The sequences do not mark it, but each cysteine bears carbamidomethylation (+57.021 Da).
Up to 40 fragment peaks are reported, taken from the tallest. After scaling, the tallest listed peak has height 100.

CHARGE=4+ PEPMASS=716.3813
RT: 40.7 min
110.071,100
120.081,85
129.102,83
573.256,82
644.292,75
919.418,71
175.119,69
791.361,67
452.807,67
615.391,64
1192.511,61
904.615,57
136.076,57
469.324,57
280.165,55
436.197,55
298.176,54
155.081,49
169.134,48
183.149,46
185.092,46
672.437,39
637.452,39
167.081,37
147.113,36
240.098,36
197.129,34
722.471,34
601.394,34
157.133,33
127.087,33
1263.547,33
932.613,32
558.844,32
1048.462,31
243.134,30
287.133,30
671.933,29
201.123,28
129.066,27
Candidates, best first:
1. RALKPVGPLPSLLEQAGSEGAFAHCTR: confident, 99%
PTMs: only the fixed ones; Formula: C125H204N38O37S; Mass error: -0.3 ppm; Share of listed intensity explained: 78%; Measured neutral mass: 2861.496 Da; Order taken from the database: R1-K4, P5-G7, P8-L9, P10-S11, E14-Q15, G17-S18, G20-A21, C25-T26
Marked peaks:
| m/z | ion |
|---|---|
| 110.07 | H immonium |
| 120.08 | F immonium |
| 127.09 | int GP-CO |
| 129.07 | int AG |
| 155.08 | int GP |
| 167.08 | int PS-H2O |
| 169.13 | int PV-CO |
| 175.12 | y1 |
| 185.09 | int PS |
| 197.13 | int PV |
| 201.12 | int SL |
| 243.13 | int LE |
| 280.17 | int LPS-H2O |
| 287.13 | y4++ |
| 298.18 | int LPS |
| 436.20 | y3 |
| 469.32 | b4 |
| 558.84 | b11++ |
| 573.26 | y4 |
| 615.39 | b12++ |
| 644.29 | y5 |
| 671.93 | b13++ |
| 672.44 | b13++ isotope |
| 722.47 | b7 |
| 791.36 | y6 |
| 904.62 | a9 |
| 919.42 | y8 |
| 932.61 | b9 |
| 1048.46 | y9 |
| 1192.51 | y11 |
| 1263.55 | y12 |

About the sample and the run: The data were collected using HCD fragmentation. These are synthetic peptides, not a digest.